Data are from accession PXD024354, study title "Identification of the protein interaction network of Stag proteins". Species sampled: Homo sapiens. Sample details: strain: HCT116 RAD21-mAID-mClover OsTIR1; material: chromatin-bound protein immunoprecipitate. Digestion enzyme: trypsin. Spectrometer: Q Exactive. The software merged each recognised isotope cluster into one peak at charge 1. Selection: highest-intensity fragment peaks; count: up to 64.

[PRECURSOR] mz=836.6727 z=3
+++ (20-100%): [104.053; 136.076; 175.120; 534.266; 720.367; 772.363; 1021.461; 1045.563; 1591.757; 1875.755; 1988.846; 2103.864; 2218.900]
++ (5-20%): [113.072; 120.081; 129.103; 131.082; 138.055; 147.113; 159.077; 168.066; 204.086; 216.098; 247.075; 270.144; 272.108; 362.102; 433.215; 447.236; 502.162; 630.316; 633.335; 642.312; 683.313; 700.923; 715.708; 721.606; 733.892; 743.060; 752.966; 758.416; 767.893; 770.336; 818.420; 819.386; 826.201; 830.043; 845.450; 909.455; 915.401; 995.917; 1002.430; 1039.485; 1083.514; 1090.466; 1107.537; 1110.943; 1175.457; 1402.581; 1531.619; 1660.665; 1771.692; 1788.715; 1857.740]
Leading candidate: GTMDDISQEEGSSQGEDSVSGSQR + a sodium ion in place of a proton (+21.982 Da) (site open)
Estimated probability: 0.90
Protein match: Structural maintenance of chromosomes protein 1A (SMC1A, Q14683)
Fragment matches: 1875.755 y18; 534.266 y5; 720.367 y7; 104.053 M immonium; 175.120 y1; 1988.846 y19; 2218.900 y21; 2103.864 y20; 1402.581 y14; 1857.740 y18-H2O; 1788.715 y17; 362.102 internal-MDD; 633.335 y6; 131.082 a2; 1531.619 y15; 1175.457 y22++; 159.077 b2; 447.236 y4; 1771.692 y17-NH3; 216.098 internal-SQ; 1660.665 y16; 272.108 b3-H2O; 247.075 internal-MD; 502.162 b5-H2O